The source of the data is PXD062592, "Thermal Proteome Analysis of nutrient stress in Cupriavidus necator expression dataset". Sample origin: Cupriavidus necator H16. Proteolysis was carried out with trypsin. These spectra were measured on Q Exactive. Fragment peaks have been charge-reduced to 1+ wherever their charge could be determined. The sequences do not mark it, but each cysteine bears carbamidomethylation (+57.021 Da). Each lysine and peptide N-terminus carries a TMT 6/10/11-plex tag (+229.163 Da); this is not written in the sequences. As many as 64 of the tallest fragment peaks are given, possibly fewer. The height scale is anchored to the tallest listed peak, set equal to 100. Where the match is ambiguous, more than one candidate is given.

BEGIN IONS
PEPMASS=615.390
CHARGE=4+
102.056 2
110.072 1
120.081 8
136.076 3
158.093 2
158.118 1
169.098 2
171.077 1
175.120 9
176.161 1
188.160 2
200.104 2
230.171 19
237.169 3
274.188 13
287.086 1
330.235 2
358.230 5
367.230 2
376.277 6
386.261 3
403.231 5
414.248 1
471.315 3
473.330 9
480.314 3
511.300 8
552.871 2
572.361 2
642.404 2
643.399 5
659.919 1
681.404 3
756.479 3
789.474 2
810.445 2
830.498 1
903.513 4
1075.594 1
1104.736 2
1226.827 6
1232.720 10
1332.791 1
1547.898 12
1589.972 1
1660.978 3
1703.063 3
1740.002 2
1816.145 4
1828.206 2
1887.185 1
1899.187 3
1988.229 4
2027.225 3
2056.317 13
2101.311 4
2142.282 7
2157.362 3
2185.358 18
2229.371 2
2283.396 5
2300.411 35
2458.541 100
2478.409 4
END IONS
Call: QITAIIKPFKLDEVR (confidence 99%)
Formula: C106[13C]12H199N24[15N]3O28; Matched intensity: 63%; Cleavages seen: 11 of 14; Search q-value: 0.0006; Observed mass: 2457.531 Da; Order not fixed by the main ion series: P8-K10, L11-D12
Fragment ions:
immonium E	102.056
immonium F	120.081
y1-NH3	158.093
y1	175.120
cleaved tag	230.171
y2	274.188
a1	330.235
b1	358.230
y3	403.231
b2	471.315
b3	572.361
b4	643.399
b5	756.479
internal PFKLD	830.498
b7	1226.827
y8	1232.720
y9	1589.972
y10	1703.063
y11	1816.145
b10	1828.206
y12	1887.185
y13	1988.229
b12	2056.317
y14	2101.311
a13	2157.362
b13	2185.358
prec	2458.541